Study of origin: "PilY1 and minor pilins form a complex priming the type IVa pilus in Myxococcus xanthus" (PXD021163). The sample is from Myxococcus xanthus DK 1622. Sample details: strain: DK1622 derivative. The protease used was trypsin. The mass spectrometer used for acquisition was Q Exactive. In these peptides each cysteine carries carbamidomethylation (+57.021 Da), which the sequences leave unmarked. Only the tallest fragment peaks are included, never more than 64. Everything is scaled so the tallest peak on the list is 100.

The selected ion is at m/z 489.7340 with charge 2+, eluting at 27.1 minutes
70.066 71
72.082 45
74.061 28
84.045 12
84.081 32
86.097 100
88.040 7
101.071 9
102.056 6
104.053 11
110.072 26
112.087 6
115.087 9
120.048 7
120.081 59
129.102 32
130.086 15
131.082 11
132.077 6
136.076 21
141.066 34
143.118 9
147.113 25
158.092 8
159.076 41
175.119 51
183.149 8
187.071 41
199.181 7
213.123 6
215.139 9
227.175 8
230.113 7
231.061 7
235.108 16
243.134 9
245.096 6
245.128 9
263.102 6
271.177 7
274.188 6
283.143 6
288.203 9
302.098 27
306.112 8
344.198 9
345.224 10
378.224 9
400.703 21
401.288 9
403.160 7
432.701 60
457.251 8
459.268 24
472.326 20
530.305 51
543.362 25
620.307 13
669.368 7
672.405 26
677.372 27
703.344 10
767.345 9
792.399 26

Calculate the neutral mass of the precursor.
Multiplying (m/z − 1.00728) by 2 gives a neutral mass of 977.453 Da.

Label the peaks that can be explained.
175.119 (y1) | 274.188 (y2) | 345.224 (y3) | 459.268 (y4) | 530.305 (y5) | 677.372 (y6) | 792.399 (y7) | 187.071 (b2) | 302.098 (b3) | 158.092 (y1-NH3) | 159.076 (a2) | 72.082 (V immonium) | 88.040 (D immonium) | 112.087 (R-NH3 immonium) | 120.081 (F immonium)

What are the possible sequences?
1) ADDFANAVR (very strong)

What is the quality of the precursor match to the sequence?
The calculated m/z equals 489.7356; accordingly, the error equals -3.3 ppm.